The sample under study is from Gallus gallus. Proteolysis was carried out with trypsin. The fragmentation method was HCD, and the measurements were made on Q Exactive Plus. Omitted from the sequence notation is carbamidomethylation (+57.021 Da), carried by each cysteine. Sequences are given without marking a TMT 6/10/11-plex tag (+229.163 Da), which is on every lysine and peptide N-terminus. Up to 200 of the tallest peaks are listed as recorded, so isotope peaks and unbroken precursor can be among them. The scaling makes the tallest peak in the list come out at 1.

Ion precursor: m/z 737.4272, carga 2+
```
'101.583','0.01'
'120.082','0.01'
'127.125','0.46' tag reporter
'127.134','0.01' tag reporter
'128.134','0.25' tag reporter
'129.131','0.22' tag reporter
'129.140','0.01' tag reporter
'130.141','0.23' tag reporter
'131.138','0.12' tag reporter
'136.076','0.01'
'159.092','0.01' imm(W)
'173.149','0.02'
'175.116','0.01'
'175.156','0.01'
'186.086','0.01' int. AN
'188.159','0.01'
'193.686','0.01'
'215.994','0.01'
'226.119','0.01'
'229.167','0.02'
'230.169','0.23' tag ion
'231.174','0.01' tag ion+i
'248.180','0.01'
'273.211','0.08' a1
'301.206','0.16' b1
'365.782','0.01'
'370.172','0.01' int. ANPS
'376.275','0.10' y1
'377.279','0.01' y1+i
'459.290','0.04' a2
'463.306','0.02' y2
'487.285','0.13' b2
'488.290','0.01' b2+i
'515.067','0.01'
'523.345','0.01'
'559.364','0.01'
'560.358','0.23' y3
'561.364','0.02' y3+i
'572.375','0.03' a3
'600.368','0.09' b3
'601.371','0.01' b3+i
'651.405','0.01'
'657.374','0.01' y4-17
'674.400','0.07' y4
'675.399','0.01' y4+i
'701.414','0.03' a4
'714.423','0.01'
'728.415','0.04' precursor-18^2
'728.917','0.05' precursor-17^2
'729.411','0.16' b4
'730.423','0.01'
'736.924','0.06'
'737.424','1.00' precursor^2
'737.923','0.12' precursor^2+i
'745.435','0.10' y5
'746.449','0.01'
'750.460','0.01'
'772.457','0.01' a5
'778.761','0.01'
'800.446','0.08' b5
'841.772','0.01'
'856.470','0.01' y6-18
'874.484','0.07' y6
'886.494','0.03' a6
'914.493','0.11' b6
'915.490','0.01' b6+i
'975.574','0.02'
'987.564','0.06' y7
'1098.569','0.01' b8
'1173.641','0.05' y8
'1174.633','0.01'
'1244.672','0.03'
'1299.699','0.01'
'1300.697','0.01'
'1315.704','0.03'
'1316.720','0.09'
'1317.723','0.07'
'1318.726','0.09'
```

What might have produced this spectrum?
AWLEANPSK [0.99]